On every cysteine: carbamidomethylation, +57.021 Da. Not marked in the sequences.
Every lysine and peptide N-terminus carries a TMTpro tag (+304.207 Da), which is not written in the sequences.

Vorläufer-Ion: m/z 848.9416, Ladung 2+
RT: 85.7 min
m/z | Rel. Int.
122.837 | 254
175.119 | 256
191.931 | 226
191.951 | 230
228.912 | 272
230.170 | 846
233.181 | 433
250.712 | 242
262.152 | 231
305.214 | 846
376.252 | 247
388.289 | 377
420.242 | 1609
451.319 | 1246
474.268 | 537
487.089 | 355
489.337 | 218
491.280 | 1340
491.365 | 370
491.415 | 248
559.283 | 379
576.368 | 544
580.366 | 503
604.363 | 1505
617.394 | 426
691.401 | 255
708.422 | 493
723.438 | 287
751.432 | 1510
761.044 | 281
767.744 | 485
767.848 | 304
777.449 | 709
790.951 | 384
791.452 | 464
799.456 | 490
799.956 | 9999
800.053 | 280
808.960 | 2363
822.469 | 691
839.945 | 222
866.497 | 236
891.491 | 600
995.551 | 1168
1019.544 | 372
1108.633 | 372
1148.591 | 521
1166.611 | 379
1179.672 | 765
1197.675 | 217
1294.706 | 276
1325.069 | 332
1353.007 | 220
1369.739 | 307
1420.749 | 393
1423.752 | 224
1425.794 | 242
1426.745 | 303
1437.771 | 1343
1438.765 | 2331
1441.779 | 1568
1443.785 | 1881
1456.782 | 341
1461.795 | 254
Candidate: DALFAS[Phospho]QEK - confident
Molecular formula: C60[13C]14H120N13[15N]4O25P | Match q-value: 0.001 | Organism: Mus musculus | Neutral mass: 1695.869 Da
Explained peaks:
- intact tag, 305.214
- b1, 420.242
- y1, 451.319
- b2, 491.280
- a3, 576.368
- y2, 580.366
- b3, 604.363
- y3-NH3, 691.401
- y3, 708.422
- a4, 723.438
- b4, 751.432
- y4-H3PO4, 777.449
- precursor-H3PO4++, 799.956
- b5, 822.469
- precursor-H2O++, 839.945
- b6-H3PO4, 891.491
- y6-H3PO4, 995.551
- b7-H3PO4, 1019.544
- y7-H3PO4, 1108.633
- b8-H3PO4, 1148.591
- y8-H3PO4, 1179.672

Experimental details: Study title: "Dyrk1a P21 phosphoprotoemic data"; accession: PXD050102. Organism(s): Mus musculus. Conditions of this sample: material: whole brain; time: postnatal day 21; extract: phosphopeptide immunoaffinity enrichment. The protein sample was treated with trypsin for digestion. The instrument was Orbitrap Fusion, and the fragmentation method was HCD.